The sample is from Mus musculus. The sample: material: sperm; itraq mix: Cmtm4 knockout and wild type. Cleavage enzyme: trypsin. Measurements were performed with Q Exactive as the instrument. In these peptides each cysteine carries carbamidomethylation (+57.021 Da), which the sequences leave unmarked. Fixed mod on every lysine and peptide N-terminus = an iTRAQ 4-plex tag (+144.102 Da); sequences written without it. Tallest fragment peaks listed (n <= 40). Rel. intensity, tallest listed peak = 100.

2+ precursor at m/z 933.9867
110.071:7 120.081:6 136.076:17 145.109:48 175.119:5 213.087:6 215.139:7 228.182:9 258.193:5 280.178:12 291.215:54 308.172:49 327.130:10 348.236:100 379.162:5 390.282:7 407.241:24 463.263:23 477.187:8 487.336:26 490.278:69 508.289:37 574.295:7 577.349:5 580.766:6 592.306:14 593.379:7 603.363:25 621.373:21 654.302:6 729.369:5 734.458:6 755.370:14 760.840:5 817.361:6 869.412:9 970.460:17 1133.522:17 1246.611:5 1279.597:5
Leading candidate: YVTLIYTNYEN(+0.98)GK (almost certain, 99%)
Monoisotopic mass: 1865.9655 Da | Precursor error: -3.5 ppm | Matched intensity: 82% | Cleavages seen: 12 of 12 | Source protein: Glutathione S-transferase P 1 (Gstp1, P19157)
What each peak is:
136.08	immonium Y
145.11	whole tag
215.14	int TL
280.18	a1
291.22	y1
308.17	b1
348.24	y2
379.16	int YTN
407.24	b2
463.26	y3
490.28	b3-H2O
508.29	b3
574.30	y4-H2O
592.31	y4
593.38	a4
603.36	b4-H2O
621.37	b4
734.46	b5
755.37	y5
869.41	y6
970.46	y7
1133.52	y8
1246.61	y9